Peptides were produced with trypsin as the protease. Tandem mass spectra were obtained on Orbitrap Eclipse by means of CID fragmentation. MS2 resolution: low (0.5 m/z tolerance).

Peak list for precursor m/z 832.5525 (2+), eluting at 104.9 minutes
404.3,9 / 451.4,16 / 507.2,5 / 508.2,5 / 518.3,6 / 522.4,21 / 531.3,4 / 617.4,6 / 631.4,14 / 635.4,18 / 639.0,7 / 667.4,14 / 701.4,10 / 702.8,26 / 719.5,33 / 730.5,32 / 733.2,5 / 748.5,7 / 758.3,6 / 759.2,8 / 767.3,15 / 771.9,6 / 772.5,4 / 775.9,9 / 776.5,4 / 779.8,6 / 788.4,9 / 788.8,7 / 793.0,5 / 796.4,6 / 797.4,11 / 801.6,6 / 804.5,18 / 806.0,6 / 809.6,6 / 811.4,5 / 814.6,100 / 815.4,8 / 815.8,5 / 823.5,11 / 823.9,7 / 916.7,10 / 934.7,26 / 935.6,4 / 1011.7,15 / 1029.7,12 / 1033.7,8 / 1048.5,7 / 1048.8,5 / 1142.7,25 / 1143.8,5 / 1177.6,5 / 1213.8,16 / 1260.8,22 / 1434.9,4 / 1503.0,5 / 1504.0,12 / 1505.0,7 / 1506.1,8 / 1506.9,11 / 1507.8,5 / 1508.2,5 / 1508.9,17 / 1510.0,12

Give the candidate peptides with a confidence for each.
#1 (tmtpro)-VNLVVSLLAK(tmtpro) [99%]

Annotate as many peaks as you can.
451.4 y1
522.4 y2
635.4 y3
748.5 y4
934.7 y6
1033.7 y7
1260.8 y9
404.3 b1
518.3 b2
631.4 b3
730.5 b4
916.7 b6
1029.7 b7
1142.7 b8
1213.8 b9
617.4 y3-H2O
1011.7 b7-H2O
801.6 a5
823.5 precursor-H2O^2
935.6 y6 M+1
1143.8 b8 M+1

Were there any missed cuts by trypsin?
None.

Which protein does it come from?
TrkA family potassium uptake protein (J4032_09535, A0ABY3WHW6), residues 77 to 86; number of other genes with the same peptide: 1.